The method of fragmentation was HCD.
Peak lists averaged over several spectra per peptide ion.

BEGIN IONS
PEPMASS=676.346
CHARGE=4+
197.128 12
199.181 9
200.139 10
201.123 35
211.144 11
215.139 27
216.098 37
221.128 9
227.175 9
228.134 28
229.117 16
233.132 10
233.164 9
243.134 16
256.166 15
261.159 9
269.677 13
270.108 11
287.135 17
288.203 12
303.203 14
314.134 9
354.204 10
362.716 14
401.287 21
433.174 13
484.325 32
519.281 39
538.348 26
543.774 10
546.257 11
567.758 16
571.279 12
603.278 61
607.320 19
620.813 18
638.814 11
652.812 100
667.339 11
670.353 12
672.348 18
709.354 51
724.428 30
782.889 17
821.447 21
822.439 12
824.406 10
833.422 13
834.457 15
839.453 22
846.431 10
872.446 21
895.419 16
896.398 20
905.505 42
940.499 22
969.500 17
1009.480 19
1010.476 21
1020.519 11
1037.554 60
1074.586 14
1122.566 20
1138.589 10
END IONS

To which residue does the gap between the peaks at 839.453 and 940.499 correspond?
A difference of 101.046 is observed; it matches threonine (T), residue mass 101.048.

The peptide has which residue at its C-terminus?
That is arginine (R).

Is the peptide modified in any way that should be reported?
Yes, oxidation on M1.

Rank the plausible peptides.
M[+15.9949]AHQHDRLEAVIFTPTDWHLLR [0.99]

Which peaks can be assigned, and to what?
* 199.181 = int(LL-CO)
* 215.139 = int(LE-CO)
* 227.175 = int(LL)
* 233.164 = int(IF-CO)
* 243.134 = int(LE)
* 261.159 = int(IF)
* 269.677 = y4 2+
* 288.203 = y2
* 314.134 = int(PTD)
* 354.204 = y5-NH3 2+
* 362.716 = y5 2+
* 401.287 = y3
* 519.281 = y8 2+
* 538.348 = y4
* 567.758 = b9 2+
* 603.278 = b10 2+
* 652.812 = b11 2+
* 709.354 = b12 2+
* 724.428 = y5
* 782.889 = b13 2+
* 821.447 = y6-H2O
* 822.439 = y6-H2O isotope
* 824.406 = b14-H2O 2+
* 839.453 = y6
* 940.499 = y7
* 1020.519 = y8-NH3
* 1037.554 = y8

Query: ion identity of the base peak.
The signal at m/z 652.812 is annotated b11 2+: the first 11 residues (MAHQHDRLEAV), charge 2+.